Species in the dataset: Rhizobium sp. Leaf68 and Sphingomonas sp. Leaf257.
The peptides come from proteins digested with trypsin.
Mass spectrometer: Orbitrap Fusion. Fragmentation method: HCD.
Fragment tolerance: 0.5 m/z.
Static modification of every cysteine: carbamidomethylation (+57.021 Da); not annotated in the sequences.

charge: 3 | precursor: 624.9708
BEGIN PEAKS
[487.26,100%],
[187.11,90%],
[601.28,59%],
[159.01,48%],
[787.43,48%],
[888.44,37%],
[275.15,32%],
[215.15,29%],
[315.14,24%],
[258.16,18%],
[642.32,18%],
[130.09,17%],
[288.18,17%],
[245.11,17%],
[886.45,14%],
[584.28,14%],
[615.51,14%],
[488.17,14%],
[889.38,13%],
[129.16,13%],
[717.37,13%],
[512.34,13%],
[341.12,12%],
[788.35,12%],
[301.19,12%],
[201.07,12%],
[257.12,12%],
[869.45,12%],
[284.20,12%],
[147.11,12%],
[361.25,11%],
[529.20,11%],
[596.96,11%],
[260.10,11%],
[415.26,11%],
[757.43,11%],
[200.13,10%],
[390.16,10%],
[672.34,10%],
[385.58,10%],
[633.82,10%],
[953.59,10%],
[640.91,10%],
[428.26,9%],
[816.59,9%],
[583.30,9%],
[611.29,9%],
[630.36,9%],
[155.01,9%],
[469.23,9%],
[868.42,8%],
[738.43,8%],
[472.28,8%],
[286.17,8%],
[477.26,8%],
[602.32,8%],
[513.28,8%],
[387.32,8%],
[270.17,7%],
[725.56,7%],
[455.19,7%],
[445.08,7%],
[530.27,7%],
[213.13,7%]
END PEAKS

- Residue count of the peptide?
  16 residues long.

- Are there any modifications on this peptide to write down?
  Nope.

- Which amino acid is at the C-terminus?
  K (lysine).

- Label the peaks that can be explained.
  m/z 147.11: y1
m/z 275.15: y2
m/z 390.16: y3
m/z 487.26: y4
m/z 601.28: y5
m/z 301.19: y5++
m/z 787.43: y6
m/z 888.44: y7
m/z 215.15: b2
m/z 286.17: b3
m/z 415.26: b4
m/z 529.20: b5
m/z 642.32: b6
m/z 757.43: b7
m/z 129.16: y1-H2O
m/z 130.09: y1-NH3
m/z 257.12: y2-H2O
m/z 469.23: y4-H2O
m/z 583.30: y5-H2O
m/z 584.28: y5-NH3
m/z 868.42: b8-H2O
m/z 187.11: a2
m/z 387.32: a4
m/z 258.16: a3 or y2-NH3
m/z 886.45: b8 or y15++
m/z 159.01: imm. W
m/z 488.17: y4 isotope
m/z 602.32: y5 isotope
m/z 788.35: y6 isotope
m/z 889.38: y7 isotope

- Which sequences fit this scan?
  TLAENIDEVTWNPDQK
Probability: 0.99
Other possibilities: -

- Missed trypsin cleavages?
  Missed cleavages: none.

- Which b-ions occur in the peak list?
  b2, b3, b4, b5, b6 and b7.

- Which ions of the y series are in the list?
  y1, y2, y3, y4, y5, y6 and y7.

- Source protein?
  Dihydroxy-acid dehydratase (ilvD, A0A147J3K6, Sphingomonas sanguinis), residues 353 to 368.